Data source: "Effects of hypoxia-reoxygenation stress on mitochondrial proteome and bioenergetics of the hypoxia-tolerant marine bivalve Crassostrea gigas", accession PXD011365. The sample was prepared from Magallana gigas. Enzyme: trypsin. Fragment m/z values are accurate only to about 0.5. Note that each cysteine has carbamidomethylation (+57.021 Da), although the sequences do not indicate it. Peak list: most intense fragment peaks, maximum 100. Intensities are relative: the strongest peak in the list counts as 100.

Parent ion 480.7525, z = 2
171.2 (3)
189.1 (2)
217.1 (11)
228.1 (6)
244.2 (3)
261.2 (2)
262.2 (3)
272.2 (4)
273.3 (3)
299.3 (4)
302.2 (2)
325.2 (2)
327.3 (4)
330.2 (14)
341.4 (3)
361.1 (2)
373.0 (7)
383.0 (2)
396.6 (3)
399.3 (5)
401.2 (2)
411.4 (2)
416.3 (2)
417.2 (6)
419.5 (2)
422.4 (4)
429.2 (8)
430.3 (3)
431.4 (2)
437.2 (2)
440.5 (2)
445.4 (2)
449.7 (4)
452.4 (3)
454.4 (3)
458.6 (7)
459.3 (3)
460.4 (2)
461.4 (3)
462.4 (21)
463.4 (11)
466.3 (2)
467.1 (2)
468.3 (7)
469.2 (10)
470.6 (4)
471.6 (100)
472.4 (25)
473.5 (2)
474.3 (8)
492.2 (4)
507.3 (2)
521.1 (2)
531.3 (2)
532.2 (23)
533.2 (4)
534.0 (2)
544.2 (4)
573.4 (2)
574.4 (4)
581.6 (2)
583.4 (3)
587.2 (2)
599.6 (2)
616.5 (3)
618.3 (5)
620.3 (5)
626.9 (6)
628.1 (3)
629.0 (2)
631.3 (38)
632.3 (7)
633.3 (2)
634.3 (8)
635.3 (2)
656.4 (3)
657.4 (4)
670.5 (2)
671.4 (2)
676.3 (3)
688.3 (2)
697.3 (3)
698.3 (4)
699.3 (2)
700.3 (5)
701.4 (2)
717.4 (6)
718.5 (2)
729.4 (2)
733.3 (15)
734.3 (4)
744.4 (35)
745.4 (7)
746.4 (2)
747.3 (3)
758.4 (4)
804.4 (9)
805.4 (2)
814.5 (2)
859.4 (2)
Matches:
- TDIVDGVNK, confident
Calculated monoisotopic mass: 959.4924 Da
Precursor error: -2.0 ppm
Cleavages seen: 6 of 8
Observed mass: 959.490 Da
Peaks accounted for: 189.1 a2 | 217.1 b2 | 330.2 b3 | 417.2 y4 | 429.2 b4 | 471.6 precursor-H2O++ | 532.2 y5 | 533.2 y5 13C | 544.2 b5 | 631.3 y6 | 632.3 y6 13C | 700.3 b7 | 701.4 b7 13C | 744.4 y7 | 745.4 y7 13C | 814.5 b8